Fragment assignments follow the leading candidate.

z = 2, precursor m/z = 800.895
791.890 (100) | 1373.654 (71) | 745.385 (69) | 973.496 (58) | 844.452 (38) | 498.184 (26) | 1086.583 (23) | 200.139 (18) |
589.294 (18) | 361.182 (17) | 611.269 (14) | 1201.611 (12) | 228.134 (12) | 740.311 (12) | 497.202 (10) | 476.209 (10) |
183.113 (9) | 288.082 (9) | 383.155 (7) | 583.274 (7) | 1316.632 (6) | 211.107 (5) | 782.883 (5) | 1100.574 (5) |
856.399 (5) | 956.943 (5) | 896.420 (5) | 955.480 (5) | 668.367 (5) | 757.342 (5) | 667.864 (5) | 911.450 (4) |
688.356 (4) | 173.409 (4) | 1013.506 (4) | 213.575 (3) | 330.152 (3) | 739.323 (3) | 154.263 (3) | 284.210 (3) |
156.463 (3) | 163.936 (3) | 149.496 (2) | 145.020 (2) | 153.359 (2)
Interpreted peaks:
- 361.182: y3 +GER
- 476.209: y4 +D
- 589.294: y5 +I
- 688.356: y6 +V
- 745.385: y7 +G
- 844.452: y8 +V
- 973.496: y9 +E
- 1086.583: y10 +I
- 1201.611: y11 +D
- 1316.632: y12 +D
- 1373.654: y13 +G
- 228.134: b2 +QV
- 757.342: b7
- 856.399: b8 +V
- 955.480: y9-H2O
- 211.107: b2-NH3
- 383.155: b4-NH3
- 497.202: b5-H2O
- 498.184: b5-NH3
- 611.269: b6-NH3
- 739.323: b7-H2O
- 740.311: b7-NH3
- 200.139: a2
- 791.890: parent-H2O²⁺
- 288.082: internal GDD
Top hit: QVGDDIEVGVIDGER (high, 99%)
Formula: C66H109N19O27 | Explained intensity: 87% | Stretches of unproven order: Q1-V2, G13-R15

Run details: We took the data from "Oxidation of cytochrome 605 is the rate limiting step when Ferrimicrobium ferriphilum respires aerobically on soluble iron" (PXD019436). The analysed material came from Ferrimicrobium acidiphilum DSM 19497. The sample: strain: DSM 19497; material: cells. Cleavage enzyme: trypsin. Run on Orbitrap Fusion, fragmented with HCD.